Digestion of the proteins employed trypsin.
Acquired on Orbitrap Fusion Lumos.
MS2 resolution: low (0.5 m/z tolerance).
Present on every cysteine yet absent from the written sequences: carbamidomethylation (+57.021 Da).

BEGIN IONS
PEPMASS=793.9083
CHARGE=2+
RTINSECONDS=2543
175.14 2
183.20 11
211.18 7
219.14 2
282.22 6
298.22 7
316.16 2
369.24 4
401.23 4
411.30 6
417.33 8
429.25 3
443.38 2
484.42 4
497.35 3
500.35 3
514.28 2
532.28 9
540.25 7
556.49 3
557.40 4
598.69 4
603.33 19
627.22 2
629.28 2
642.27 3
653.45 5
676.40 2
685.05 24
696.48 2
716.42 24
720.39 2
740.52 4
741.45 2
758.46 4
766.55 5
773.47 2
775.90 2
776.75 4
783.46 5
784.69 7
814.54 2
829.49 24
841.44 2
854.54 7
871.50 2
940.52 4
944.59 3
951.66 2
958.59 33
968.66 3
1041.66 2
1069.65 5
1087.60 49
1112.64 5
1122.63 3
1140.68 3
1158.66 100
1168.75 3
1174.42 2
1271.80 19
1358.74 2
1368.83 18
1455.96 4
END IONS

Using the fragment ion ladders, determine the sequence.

From precursor m/z 793.9083 and charge 2+, the neutral mass comes to 1585.802 Da.

From a start of water plus a proton (19.018), the y ions read from the C-terminal end:
y1 175.14: +156.12 = R
y3 417.33: +242.19 = perhaps E + L/I, or K/Q + N (order unknown)
y4 532.28: +114.95 = D
y5 603.33: +71.05 = A
y6 716.42: +113.09 = L/I
y7 829.49: +113.07 = L/I
y8 958.59: +129.10 = E
y9 1087.60: +129.01 = E
y10 1158.66: +71.06 = A
y11 1271.80: +113.14 = L/I
y12 1368.83: +97.03 = P
y13 1455.96: +87.13 = S
MH+ exceeds the last y ion by 130.85, corresponding to M

The b ladder begins at 1.007 (a proton) and is read from the N-terminus:
b2 219.14: +218.13 = perhaps A + F, or A + M(+15.99), or M + S (order unknown)
b3 316.16: +97.02 = P
b4 429.25: +113.09 = L/I
b5 500.35: +71.10 = A
b6 629.28: +128.93 = E
b7 758.46: +129.18 = E
b8 871.50: +113.04 = L/I

Together the steps give MSPLAEELLAD{242.19}R, with each open stretch written as its mass. L = Leu or Ile.

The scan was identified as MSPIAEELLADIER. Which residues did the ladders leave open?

242.19 = IE (calculated 242.127)
Its calculated mass is 1585.802 Da, and the precursor gives 1585.802.

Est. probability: 99%
Peaks accounted for:
- 1158.66: y10
- 1087.60: y9
- 958.59: y8
- 829.49: y7
- 685.05: y12^2
- 716.42: y6
- 603.33: y5
- 1271.80: y11
- 1368.83: y12
- 532.28: y4
- 417.33: y3
- 298.22: b3-H2O
- 411.30: b4-H2O
- 1069.65: y9-H2O
- 940.52: y8-H2O
- 401.23: a4
- 758.46: b7
- 1455.96: y13
- 1140.68: y10-H2O
- 429.25: b4
- 500.35: b5
- 316.16: b3
- 871.50: b8
- 629.28: b6
- 514.28: y4-H2O
- 175.14: y1
- 219.14: b2